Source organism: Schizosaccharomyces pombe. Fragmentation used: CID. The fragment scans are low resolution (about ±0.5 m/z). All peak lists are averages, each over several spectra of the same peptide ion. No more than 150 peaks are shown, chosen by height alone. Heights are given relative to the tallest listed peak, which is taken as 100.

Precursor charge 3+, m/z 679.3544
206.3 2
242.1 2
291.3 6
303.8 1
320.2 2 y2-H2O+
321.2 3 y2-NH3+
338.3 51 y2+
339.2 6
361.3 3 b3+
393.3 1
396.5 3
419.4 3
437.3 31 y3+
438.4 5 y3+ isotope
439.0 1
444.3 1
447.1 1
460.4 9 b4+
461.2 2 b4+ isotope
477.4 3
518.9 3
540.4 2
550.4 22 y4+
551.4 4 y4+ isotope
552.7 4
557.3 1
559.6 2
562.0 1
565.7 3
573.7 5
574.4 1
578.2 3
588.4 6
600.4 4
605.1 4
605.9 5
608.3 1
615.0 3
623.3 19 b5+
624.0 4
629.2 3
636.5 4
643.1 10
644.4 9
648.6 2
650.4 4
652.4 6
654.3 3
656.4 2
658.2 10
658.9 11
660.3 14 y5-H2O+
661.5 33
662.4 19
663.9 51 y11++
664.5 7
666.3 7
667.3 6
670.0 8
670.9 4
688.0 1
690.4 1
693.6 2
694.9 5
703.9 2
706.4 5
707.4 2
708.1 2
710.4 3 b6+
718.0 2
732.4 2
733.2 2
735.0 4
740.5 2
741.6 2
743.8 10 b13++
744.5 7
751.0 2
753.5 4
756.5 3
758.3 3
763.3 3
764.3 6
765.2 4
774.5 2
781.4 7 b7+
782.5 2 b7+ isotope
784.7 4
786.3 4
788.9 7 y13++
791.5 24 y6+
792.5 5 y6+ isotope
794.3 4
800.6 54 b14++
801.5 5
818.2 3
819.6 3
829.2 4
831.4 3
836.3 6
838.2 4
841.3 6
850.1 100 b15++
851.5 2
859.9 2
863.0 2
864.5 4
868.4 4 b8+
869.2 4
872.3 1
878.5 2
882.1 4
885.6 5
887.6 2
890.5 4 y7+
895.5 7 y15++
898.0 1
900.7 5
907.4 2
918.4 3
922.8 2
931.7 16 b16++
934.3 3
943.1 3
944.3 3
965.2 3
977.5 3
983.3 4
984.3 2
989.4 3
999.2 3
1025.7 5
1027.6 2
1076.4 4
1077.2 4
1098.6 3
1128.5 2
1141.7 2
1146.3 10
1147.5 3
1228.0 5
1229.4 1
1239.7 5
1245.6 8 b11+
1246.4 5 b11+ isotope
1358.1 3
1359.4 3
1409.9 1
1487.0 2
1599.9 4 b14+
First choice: FVNVYSASDYVLQLVYR
Est. probability: 99%
Competing matches: none close
Modified residues: none; Chemical formula: C96H142N22O27; Monoisotopic mass: 2035.0415 Da; Share of listed intensity explained: 50%; Species: Schizosaccharomyces pombe; Residues the ladder does not order: F1-V2, D9-Y10, L12-Q13